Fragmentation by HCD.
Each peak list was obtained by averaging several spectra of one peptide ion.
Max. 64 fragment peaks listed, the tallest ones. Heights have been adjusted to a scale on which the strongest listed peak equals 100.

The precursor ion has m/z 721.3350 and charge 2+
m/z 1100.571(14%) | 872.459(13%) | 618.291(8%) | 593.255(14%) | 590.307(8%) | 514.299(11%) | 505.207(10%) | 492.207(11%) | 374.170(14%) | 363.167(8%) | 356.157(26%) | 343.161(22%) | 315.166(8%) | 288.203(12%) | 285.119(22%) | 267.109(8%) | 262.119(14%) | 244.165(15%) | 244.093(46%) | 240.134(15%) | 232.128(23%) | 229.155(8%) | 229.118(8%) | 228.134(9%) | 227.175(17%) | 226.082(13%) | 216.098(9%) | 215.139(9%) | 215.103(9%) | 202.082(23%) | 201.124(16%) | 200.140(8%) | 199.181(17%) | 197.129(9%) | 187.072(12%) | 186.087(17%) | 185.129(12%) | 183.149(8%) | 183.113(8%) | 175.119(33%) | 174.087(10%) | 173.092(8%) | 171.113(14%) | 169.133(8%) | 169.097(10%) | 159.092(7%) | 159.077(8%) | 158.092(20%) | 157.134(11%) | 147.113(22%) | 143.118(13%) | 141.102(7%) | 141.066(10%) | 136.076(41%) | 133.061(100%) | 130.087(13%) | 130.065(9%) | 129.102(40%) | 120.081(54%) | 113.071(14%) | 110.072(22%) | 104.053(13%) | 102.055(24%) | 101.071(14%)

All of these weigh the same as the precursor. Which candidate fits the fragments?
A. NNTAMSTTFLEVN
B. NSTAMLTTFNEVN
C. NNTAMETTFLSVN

NSTAMLTTFNEVN, choice B.

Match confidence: almost certain, 99%
Peak annotations: y1 133.06 | y2 232.13 | b2 202.08 | b4 374.17 | b5 505.21 | b6 618.29 | y2-NH3 215.10 | y3-H2O 343.16 | b3-H2O 285.12 | b4-H2O 356.16 | a2 174.09 | int. TFN 363.17 | int. TFNE 492.21 | immonium E 102.06 | immonium M 104.05 | immonium F 120.08